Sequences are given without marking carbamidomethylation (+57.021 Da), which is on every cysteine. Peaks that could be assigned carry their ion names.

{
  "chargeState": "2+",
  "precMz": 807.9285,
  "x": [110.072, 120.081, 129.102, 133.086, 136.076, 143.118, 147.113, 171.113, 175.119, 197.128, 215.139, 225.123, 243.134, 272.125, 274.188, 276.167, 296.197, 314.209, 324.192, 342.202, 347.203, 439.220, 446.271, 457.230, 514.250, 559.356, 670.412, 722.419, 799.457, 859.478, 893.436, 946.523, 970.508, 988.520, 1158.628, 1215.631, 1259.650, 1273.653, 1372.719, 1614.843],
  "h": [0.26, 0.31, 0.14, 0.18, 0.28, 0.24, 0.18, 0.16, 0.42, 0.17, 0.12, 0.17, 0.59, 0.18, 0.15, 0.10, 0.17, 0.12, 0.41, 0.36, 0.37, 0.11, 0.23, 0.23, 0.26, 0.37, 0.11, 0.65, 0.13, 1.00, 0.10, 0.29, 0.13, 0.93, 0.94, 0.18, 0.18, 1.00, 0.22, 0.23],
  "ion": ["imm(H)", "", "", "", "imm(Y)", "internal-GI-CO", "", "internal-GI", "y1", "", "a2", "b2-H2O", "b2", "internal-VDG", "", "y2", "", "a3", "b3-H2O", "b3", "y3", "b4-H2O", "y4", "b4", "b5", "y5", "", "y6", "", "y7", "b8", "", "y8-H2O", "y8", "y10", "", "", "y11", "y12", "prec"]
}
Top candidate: (fo)-LTVDGIEHYLVATR - 85%
Mods: formylation on the N-terminus
Share of listed intensity explained: 82%
Backbone bonds with an ion: 12 of 13

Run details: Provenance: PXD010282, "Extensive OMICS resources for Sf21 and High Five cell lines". The study's record names Spodoptera frugiperda and Trichoplusia ni. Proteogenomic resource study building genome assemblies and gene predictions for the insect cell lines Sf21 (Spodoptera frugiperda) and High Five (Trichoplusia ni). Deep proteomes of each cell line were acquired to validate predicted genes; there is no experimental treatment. Sample conditions: strain: Sf21; material: cells; extract: tryptic peptides, high pH reversed-phase prefractionated; method: MaxQuant Andromeda peak list, HCD FTMS. The digesting enzyme was trypsin. Fragments with a clear isotope pattern were recalculated as singly charged ions.